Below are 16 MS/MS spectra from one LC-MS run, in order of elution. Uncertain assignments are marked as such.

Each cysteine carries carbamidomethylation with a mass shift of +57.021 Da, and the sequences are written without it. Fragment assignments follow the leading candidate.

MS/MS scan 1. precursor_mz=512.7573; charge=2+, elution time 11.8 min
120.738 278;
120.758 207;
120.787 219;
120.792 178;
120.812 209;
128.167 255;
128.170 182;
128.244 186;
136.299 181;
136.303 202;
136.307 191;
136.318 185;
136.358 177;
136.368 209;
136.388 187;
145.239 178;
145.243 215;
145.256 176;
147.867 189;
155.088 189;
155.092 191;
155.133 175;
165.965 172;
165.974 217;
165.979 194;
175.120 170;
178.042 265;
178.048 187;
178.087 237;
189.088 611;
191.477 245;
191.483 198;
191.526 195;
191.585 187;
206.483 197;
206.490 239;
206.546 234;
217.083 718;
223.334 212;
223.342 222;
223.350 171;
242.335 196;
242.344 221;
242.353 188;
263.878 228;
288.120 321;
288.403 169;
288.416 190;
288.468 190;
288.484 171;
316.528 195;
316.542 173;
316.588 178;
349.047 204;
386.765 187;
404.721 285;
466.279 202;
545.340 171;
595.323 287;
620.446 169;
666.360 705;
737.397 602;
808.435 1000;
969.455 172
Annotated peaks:
m/z 175.120: y1
m/z 466.279: y3
m/z 595.323: y4
m/z 666.360: y5
m/z 737.397: y6
m/z 808.435: y7
m/z 404.721: y7^2+
m/z 217.083: b2
m/z 288.120: b3
m/z 189.088: a2
Possible peptides: {"SEAAAEYKR": "probable"}
Mods: none; Matched intensity: 31%; Bond coverage: 6 of 8

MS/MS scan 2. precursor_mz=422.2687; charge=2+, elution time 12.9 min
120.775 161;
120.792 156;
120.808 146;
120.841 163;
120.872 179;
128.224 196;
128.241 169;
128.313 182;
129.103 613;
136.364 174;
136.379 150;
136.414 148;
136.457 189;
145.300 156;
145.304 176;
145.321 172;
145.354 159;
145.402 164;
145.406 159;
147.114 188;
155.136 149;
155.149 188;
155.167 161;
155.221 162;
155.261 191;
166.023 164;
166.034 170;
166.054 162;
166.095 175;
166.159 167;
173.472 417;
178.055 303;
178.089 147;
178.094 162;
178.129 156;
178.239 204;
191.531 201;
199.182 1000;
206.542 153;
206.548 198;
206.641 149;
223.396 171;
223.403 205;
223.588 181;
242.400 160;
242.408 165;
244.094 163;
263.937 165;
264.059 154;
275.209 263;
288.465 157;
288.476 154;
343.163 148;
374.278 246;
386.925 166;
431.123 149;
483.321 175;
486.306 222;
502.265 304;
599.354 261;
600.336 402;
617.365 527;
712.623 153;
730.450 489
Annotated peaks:
m/z 147.114: y1
m/z 275.209: y2
m/z 374.278: y3
m/z 617.365: y5
m/z 730.450: y6
m/z 129.103: y1-18
m/z 599.354: y5-18
m/z 600.336: y5-17
m/z 199.182: a2
m/z 343.163: internal QDV
Possible peptides: {"IIQDVKK": "probable"}
Mods: none; Matched intensity: 30%; Bond coverage: 5 of 6

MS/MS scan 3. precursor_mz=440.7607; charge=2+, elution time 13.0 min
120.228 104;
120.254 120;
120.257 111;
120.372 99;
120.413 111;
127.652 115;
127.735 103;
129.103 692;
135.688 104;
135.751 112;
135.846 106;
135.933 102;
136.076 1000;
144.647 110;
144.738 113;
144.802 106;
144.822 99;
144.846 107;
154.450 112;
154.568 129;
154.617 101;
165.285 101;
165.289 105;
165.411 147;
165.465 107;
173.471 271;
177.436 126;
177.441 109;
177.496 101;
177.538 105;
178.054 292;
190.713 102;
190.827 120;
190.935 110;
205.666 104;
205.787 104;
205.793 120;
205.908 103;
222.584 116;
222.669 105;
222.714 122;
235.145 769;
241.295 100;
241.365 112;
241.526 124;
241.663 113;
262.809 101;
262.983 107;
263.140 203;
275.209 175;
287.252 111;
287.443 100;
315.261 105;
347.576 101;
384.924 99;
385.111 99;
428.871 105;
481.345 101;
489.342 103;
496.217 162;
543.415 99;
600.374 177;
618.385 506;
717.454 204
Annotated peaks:
m/z 275.209: y2
m/z 489.342: y4
m/z 618.385: y5
m/z 717.454: y6
m/z 263.140: b2
m/z 129.103: y1-18
m/z 600.374: y5-18
m/z 235.145: a2
m/z 136.076: immonium Y
Possible peptides: {"YVETIKK": "likely"}

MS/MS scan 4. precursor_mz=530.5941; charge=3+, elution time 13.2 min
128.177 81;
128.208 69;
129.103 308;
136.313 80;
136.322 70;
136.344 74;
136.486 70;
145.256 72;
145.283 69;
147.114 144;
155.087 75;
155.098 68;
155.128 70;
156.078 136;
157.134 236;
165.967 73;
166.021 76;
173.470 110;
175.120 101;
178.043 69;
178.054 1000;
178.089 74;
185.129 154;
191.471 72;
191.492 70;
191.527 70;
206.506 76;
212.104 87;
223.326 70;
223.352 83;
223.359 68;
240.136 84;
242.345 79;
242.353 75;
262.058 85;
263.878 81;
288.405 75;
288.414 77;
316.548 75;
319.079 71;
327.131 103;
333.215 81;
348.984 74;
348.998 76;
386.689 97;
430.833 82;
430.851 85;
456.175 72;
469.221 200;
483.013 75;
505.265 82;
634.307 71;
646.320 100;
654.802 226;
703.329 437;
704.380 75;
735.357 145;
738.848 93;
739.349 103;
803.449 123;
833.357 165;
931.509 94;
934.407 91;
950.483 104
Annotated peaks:
m/z 147.114: y1
m/z 333.215: y3
m/z 505.265: y5
m/z 634.307: y6
m/z 735.357: y7
m/z 950.483: y9
m/z 654.802: y12^2+
m/z 703.329: y13^2+
m/z 469.221: y13^3+
m/z 738.848: y14^2+
m/z 185.129: b2
m/z 129.103: y1-18
m/z 157.134: a2
m/z 327.131: internal PND
m/z 456.175: internal PNDE
m/z 739.349: y14^2+ M+1
Possible peptides: {"IAPNDESKTEGDSVK": "confident"}
Mods: none; Matched intensity: 34%; Bond coverage: 9 of 14

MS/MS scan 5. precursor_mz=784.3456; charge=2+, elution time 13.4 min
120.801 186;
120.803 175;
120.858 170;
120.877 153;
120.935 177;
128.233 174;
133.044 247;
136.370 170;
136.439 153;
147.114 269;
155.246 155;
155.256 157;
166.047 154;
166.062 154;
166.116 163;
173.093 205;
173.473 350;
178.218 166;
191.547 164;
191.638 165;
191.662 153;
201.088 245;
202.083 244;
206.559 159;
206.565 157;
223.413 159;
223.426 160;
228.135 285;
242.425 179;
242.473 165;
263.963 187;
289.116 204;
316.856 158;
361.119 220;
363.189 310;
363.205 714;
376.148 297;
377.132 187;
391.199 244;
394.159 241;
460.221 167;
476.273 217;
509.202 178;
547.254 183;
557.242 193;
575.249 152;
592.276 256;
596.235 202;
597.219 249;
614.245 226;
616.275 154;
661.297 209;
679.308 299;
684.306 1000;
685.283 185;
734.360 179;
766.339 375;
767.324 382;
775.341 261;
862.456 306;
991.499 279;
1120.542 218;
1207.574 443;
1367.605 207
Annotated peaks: no assignments
Possible peptides: no confident match

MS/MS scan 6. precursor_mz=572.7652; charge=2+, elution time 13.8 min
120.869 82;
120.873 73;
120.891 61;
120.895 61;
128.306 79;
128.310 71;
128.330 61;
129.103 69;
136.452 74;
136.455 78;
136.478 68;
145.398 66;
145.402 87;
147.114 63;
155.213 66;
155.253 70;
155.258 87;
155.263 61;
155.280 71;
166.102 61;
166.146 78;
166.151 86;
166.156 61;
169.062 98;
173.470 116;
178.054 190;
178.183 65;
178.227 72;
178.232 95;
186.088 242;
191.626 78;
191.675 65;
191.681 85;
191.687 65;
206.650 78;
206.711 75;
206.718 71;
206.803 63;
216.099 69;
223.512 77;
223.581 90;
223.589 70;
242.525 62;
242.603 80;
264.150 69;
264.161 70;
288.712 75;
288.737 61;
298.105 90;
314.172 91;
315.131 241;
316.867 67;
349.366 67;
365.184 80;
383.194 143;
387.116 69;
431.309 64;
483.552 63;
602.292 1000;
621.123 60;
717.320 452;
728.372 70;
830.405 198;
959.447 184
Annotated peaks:
m/z 602.292: y5
m/z 717.320: y6
m/z 830.405: y7
m/z 959.447: y8
m/z 186.088: b2
m/z 315.131: b3
m/z 169.062: b2-17
m/z 298.105: b3-17
Possible peptides: {"ANEIDPNSER": "probable"}
Mods: none; Matched intensity: 37%; Bond coverage: 4 of 9

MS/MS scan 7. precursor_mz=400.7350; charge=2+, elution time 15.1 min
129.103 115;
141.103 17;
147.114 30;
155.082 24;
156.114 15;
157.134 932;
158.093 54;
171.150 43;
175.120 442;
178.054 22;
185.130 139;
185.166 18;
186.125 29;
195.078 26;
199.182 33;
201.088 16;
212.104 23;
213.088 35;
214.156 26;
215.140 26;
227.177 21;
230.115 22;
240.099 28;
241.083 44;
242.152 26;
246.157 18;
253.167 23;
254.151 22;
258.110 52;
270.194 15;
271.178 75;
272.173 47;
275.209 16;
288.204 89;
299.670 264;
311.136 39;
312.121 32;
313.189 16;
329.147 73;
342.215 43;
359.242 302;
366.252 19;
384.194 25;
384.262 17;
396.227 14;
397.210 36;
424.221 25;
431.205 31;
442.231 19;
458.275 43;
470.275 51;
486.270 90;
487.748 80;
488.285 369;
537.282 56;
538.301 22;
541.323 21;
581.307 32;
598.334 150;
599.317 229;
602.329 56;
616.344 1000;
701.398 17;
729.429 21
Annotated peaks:
m/z 175.120: y1
m/z 288.204: y2
m/z 359.242: y3
m/z 488.285: y4
m/z 616.344: y5
m/z 729.429: y6
m/z 185.130: b2
m/z 313.189: b3
m/z 442.231: b4
m/z 158.093: y1-17
m/z 270.194: y2-18
m/z 271.178: y2-17
m/z 342.215: y3-17
m/z 470.275: y4-18
m/z 598.334: y5-18
m/z 599.317: y5-17
m/z 299.670: y5-18^2+
m/z 424.221: b4-18
m/z 157.134: a2
m/z 201.088: internal EA
m/z 214.156: internal IQ-28
m/z 230.115: internal QE-28
m/z 240.099: internal QE-18
m/z 242.152: internal IQ
m/z 258.110: internal QE
m/z 311.136: internal QEA-18
m/z 329.147: internal QEA
Possible peptides: {"AIQEAIR": "confident"}
Mods: none; Matched intensity: 79%; Bond coverage: 6 of 6

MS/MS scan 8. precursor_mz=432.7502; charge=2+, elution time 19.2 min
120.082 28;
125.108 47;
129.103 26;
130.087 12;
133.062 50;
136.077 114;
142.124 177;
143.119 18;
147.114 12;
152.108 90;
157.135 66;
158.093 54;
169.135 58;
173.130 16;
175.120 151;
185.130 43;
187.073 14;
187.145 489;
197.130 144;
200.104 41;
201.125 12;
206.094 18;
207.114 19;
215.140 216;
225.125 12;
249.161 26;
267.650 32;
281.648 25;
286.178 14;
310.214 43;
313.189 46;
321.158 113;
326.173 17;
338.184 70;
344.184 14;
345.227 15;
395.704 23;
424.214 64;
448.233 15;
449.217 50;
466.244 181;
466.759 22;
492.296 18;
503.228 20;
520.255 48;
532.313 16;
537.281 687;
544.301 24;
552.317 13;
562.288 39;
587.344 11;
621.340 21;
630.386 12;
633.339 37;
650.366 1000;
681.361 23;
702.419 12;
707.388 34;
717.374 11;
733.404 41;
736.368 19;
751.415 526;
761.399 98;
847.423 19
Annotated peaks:
m/z 175.120: y1
m/z 338.184: y2
m/z 466.244: y3
m/z 537.281: y4
m/z 650.366: y5
m/z 751.415: y6
m/z 215.140: b2
m/z 158.093: y1-17
m/z 321.158: y2-17
m/z 448.233: y3-18
m/z 449.217: y3-17
m/z 520.255: y4-17
m/z 633.339: y5-17
m/z 733.404: y6-18
m/z 197.130: b2-18
m/z 310.214: b3-18
m/z 187.145: a2
m/z 157.135: internal LA-28
m/z 185.130: internal LA
m/z 200.104: internal AQ
m/z 286.178: internal TLA
m/z 313.189: internal LAQ
m/z 136.077: immonium Y
Possible peptides: {"LTLAQYR": "confident"}
Mods: none; Matched intensity: 77%; Bond coverage: 6 of 6

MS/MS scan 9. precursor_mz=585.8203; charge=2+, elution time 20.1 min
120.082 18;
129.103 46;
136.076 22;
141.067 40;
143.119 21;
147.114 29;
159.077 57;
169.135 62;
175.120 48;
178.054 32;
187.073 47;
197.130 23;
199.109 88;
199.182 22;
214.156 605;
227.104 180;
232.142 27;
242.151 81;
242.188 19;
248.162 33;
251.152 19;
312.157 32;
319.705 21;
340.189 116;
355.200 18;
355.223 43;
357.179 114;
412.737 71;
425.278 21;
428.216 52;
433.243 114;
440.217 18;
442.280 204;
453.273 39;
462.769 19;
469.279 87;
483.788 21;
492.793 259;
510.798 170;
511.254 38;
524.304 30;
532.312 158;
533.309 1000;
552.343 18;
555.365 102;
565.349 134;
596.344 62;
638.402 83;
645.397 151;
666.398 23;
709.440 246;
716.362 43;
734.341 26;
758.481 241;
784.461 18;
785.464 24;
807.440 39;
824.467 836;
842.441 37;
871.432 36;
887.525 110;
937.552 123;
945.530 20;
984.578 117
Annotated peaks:
m/z 147.114: y1
m/z 248.162: y2
m/z 433.243: y4
m/z 532.312: y5
m/z 645.397: y6
m/z 758.481: y7
m/z 887.525: y8
m/z 984.578: y9
m/z 492.793: y9^2+
m/z 187.073: b2
m/z 129.103: y1-18
m/z 483.788: y9-18^2+
m/z 159.077: a2
m/z 340.189: internal PEL
m/z 453.273: internal PELI
m/z 552.343: internal PELIV
Possible peptides: {"GEPELIVGQTK": "confident"}
Mods: none; Matched intensity: 23%; Bond coverage: 8 of 10

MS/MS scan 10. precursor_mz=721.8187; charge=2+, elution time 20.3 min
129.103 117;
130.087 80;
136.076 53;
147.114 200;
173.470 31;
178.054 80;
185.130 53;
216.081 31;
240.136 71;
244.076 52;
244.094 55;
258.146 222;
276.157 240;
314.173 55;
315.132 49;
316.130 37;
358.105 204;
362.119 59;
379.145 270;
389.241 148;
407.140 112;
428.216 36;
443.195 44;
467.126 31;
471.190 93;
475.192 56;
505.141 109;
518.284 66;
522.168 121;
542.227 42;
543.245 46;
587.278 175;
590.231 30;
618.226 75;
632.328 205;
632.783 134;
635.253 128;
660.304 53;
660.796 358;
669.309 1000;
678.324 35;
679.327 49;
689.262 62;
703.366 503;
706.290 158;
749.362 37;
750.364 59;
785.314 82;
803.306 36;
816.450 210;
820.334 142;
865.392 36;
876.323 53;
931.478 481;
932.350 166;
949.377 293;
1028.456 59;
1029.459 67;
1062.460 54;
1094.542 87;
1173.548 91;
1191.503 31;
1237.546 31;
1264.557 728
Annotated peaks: no assignments
Possible peptides: not identified

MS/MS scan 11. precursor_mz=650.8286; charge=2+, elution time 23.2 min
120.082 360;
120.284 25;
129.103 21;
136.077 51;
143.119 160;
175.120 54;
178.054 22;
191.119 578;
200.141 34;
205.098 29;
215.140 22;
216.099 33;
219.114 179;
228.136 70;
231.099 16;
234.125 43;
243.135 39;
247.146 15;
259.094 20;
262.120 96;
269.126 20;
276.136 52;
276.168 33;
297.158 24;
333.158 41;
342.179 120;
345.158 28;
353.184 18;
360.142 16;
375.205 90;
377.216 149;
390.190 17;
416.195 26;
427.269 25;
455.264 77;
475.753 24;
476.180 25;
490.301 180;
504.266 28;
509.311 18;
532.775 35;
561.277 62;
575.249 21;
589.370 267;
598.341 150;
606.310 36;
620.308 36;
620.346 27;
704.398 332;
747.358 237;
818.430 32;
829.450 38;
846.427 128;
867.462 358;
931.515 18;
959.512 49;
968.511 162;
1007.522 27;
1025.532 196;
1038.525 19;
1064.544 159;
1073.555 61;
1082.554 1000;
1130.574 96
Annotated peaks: no assignments
Possible peptides: not identified

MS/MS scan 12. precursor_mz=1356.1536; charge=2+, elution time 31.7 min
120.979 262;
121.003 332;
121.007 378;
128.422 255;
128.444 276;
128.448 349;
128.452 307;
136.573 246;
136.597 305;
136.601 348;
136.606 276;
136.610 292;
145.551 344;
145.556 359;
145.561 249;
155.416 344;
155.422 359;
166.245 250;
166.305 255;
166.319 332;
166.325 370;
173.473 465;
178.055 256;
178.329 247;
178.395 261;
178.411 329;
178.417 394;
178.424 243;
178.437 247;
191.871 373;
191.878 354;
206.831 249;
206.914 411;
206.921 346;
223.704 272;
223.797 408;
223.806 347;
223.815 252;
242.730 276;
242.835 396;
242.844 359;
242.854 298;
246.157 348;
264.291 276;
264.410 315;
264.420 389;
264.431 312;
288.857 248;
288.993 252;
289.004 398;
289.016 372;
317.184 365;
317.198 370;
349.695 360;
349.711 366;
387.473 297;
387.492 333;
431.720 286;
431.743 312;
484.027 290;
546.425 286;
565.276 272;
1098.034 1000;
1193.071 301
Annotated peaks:
m/z 246.157: y2
m/z 565.276: y5
Possible peptides: {"VVEPGTDVLTYGVAQCIAGTDGFDAR": "possible"}

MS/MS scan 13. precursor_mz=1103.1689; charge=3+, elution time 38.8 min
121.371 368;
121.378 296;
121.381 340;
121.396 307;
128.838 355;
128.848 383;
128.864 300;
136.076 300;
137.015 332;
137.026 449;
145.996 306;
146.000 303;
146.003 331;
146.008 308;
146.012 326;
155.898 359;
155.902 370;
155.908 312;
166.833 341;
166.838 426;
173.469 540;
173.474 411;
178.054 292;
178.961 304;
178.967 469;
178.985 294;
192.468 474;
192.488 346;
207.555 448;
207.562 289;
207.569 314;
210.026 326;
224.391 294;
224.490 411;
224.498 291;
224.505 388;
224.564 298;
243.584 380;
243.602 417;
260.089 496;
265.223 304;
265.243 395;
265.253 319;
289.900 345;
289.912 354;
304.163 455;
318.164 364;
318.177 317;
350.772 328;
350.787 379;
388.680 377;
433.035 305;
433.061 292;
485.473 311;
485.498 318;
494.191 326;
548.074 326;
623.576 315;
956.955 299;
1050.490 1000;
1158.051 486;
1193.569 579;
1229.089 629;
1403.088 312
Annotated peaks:
m/z 304.163: y2
m/z 1050.490: y8
m/z 956.955: y16^2+
m/z 1158.051: y20^2+
m/z 1193.569: y21^2+
m/z 1229.089: y22^2+
m/z 260.089: b3
m/z 494.191: b5
m/z 136.076: immonium Y
Possible peptides: {"SGDYAEDLAASMLASTLGIEFDPEKNYDER": "probable"}
Mods: none; Matched intensity: 19%; Bond coverage: 8 of 29

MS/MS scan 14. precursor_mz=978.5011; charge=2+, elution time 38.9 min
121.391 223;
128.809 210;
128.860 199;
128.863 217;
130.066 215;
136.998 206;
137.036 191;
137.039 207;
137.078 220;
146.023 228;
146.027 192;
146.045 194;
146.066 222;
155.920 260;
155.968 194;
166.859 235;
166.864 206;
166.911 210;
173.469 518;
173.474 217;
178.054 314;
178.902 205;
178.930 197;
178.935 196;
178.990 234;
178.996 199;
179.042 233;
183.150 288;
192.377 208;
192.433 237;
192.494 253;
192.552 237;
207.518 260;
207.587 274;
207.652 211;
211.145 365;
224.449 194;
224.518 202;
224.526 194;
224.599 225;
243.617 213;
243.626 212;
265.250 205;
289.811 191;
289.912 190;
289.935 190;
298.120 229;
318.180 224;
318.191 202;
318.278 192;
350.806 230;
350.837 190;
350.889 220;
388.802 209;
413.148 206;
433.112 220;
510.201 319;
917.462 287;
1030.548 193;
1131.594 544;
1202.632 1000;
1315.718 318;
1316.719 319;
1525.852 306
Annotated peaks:
m/z 917.462: y8
m/z 1030.548: y9
m/z 1131.594: y10
m/z 1202.632: y11
m/z 1315.718: y12
m/z 1525.852: y14
m/z 298.120: b2-18
m/z 413.148: b3-18
m/z 510.201: b4-18
m/z 1316.719: y12 M+1
Possible peptides: {"EWDPLIATLNELEGEVK": "probable"}
Mods: none; Matched intensity: 23%; Bond coverage: 6 of 16

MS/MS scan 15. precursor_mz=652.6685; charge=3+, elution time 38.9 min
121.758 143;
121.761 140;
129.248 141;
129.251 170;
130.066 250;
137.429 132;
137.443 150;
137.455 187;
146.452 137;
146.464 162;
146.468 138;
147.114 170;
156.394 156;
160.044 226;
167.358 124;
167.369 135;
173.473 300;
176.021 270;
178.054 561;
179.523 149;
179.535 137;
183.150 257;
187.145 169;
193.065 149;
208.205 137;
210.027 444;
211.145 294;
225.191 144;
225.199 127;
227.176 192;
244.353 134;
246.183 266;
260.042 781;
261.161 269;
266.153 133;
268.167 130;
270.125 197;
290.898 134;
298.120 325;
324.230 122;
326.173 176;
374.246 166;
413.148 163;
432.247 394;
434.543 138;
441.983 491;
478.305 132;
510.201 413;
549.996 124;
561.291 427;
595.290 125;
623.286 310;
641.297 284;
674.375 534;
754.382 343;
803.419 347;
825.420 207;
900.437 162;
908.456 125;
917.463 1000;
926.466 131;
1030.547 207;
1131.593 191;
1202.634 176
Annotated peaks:
m/z 147.114: y1
m/z 246.183: y2
m/z 432.247: y4
m/z 561.291: y5
m/z 674.375: y6
m/z 803.419: y7
m/z 917.463: y8
m/z 1030.547: y9
m/z 1131.593: y10
m/z 1202.634: y11
m/z 641.297: b5
m/z 754.382: b6
m/z 825.420: b7
m/z 926.466: b8
m/z 900.437: y8-17
m/z 298.120: b2-18
m/z 413.148: b3-18
m/z 510.201: b4-18
m/z 623.286: b5-18
m/z 908.456: b8-18
m/z 183.150: internal PL-28
m/z 211.145: internal PL
m/z 227.176: internal LI
m/z 324.230: internal PLI
m/z 326.173: internal DPL
Possible peptides: {"EWDPLIATLNELEGEVK": "confident"}
Mods: none; Matched intensity: 48%; Bond coverage: 11 of 16

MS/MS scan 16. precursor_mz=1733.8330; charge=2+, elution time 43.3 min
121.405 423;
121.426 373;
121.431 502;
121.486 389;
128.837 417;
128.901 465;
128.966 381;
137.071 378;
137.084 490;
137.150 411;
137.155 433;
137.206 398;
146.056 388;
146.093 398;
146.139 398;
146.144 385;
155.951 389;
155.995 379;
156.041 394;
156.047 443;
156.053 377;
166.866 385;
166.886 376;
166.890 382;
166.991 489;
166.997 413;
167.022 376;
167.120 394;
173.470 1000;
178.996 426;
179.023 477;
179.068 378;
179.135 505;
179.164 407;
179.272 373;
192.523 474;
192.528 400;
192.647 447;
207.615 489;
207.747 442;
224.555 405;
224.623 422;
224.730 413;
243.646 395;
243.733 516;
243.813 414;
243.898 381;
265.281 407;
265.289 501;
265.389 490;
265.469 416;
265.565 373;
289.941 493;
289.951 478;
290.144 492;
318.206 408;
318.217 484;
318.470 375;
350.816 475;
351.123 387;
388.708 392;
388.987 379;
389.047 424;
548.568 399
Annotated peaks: no assignments
Possible peptides: no peptide assigned

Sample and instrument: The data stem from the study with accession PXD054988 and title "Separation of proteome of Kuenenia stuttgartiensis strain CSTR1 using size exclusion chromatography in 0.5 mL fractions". In terms of species, the sample is from Candidatus Kuenenia stuttgartensis. The sample: run type: fraction series; strain: CSTR1; material: cell extract; extract: size exclusion fraction F3 (0.5 mL); fraction: F3. Protease used: trypsin. Spectra from Orbitrap Fusion, fragmentation method HCD.